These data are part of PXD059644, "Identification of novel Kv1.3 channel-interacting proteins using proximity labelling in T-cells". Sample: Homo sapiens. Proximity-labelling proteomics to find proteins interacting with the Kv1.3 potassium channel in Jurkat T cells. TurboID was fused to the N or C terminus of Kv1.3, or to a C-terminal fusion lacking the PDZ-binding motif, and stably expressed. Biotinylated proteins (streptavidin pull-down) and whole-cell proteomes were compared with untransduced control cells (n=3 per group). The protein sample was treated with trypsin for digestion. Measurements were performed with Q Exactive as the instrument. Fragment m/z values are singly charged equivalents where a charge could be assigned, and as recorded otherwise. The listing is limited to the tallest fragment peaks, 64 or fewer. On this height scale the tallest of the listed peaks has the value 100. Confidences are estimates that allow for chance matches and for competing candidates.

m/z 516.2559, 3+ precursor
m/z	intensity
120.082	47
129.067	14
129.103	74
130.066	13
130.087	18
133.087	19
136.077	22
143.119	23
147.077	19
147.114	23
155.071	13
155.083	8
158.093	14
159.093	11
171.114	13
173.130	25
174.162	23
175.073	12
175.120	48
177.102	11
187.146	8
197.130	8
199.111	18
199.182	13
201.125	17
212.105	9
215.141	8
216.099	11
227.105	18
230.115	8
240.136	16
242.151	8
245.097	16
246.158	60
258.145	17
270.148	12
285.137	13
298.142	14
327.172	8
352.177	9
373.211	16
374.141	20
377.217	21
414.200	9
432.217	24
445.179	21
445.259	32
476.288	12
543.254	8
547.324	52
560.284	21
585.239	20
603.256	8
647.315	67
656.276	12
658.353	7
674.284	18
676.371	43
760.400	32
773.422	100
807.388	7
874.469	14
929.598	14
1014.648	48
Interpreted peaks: 175.120 [y1]; 246.158 [y2]; 560.284 [y5]; 647.315 [y6]; 760.400 [y7]; 245.097 [b2]; 374.141 [b3]; 445.179 [b4]; 674.284 [b7]; 158.093 [y1-NH3]; 543.254 [y5-NH3]; 585.239 [b6-H2O]; 656.276 [b7-H2O]; 212.105 [int(AAS-H2O)]; 230.115 [int(AAS)]
Call: PM[+15.9949]EAASAILSQADAR [probable, 90%]; P[+15.9949]MEAASAILSQADAR [unlikely, 5%]
These differ only in where the modification sits.
PTMs: oxidation on M2
Chemical formula: C63H107N19O24S
Intensity explained: 27%
Bond coverage: 9 of 14
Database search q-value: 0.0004
Protein: Guanine nucleotide-binding protein-like 3 (GNL3, Q9BVP2)
Location: 333-347
Neutral mass: 1545.746 Da
Residues whose order the peaks leave open: P1-M2, A5-A7, Q11-D13